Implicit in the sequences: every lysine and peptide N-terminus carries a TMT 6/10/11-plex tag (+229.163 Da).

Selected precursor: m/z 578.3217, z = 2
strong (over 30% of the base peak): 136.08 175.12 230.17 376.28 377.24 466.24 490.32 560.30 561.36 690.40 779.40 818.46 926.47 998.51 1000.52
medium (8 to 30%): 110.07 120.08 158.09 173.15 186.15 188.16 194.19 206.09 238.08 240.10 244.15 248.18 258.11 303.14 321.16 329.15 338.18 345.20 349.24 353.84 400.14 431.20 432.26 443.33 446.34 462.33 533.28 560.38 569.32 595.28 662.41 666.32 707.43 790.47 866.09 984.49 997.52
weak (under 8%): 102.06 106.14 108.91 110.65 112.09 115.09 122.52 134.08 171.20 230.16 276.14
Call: FLAEQYR
Est. probability: 99%
Other contenders: nothing close
Modified residues: only the fixed ones
Formula: C51[13C]4H83N12[15N]O14
Calculated monoisotopic mass: 1154.6287 Da
Precursor error: +0.1 ppm
Matched intensity: 56%
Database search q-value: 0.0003
Neutral mass: 1154.629 Da
Order taken from the database: none
Fragment assignments: 102.06 immonium E, 112.09 immonium R-NH3, 120.08 immonium F, 136.08 immonium Y, 158.09 y1-NH3, 175.12 y1, 230.17 tag ion, 240.10 internal-EQ-H2O, 258.11 internal-EQ, 321.16 y2-NH3, 329.15 internal-AEQ, 338.18 y2, 349.24 a1, 377.24 b1, 462.33 a2, 466.24 y3, 490.32 b2, 561.36 b3, 569.32 precursor-H2O²⁺, 595.28 y4, 662.41 a4, 666.32 y5, 690.40 b4, 779.40 y6, 818.46 b5

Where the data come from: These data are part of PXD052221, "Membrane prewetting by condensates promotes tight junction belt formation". The sample under study is from Canis lupus familiaris. APEX2 biotin-phenol labelling, SP3 digestion with trypsin, TMT10plex labelling, high-pH fractionation into 6 fractions, nanoLC on Orbitrap Fusion Lumos, data-dependent acquisition. Protein cleavage by trypsin. Recorded on Orbitrap Fusion Lumos.